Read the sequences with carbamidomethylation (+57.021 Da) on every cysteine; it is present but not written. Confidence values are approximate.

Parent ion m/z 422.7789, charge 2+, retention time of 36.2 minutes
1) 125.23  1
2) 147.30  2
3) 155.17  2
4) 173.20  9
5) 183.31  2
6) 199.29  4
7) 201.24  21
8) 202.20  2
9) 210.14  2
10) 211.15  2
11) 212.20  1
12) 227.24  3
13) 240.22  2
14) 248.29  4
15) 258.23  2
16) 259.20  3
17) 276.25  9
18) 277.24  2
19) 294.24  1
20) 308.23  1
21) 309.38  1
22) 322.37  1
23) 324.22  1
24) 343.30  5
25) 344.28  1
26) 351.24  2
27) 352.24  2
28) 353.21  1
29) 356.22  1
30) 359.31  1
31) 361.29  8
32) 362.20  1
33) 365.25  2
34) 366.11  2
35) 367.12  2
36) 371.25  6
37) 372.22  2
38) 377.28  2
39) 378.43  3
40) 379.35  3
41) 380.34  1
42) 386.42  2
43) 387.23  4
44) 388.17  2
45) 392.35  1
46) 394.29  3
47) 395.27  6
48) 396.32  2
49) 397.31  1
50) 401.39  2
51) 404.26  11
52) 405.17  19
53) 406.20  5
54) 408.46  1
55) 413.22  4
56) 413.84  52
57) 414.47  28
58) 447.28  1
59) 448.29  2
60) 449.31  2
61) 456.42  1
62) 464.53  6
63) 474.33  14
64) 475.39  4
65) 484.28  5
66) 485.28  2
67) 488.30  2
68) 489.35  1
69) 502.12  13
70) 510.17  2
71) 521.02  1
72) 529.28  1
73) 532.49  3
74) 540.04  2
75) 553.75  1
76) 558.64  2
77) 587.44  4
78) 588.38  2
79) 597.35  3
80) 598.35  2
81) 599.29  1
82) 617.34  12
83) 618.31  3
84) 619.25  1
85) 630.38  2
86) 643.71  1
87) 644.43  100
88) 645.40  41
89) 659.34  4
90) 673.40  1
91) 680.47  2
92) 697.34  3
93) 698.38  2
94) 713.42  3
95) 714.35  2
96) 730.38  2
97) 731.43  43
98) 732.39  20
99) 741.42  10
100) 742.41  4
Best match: LSGLILTK
Est. probability: 99%
Precursor error: +0.3 ppm
Matched intensity: 58%
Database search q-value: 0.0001
Organism: Chlamydomonas reinhardtii
Neutral mass: 843.543 Da
Explained peaks:
248.29 → y2
361.29 → y3
474.33 → y4
587.44 → y5
644.43 → y6
731.43 → y7
201.24 → b2
258.23 → b3
371.25 → b4
484.28 → b5
597.35 → b6
713.42 → y7-H2O
240.22 → b3-H2O
173.20 → a2
413.84 → precursor-H2O++
362.20 → y3 M+1
372.22 → b4 M+1
475.39 → y4 M+1
485.28 → b5 M+1
588.38 → y5 M+1
598.35 → b6 M+1
645.40 → y6 M+1
714.35 → y7-H2O M+1
732.39 → y7 M+1

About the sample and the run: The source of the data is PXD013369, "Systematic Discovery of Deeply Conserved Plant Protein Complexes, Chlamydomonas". This sample is of Chlamydomonas reinhardtii origin. Experimental condition: run type: fraction series; material: whole cells; fraction: 50. Protein digestion was performed with trypsin. Fragmented by CID. Fragments were measured at unit resolution, so match them within 0.5 m/z.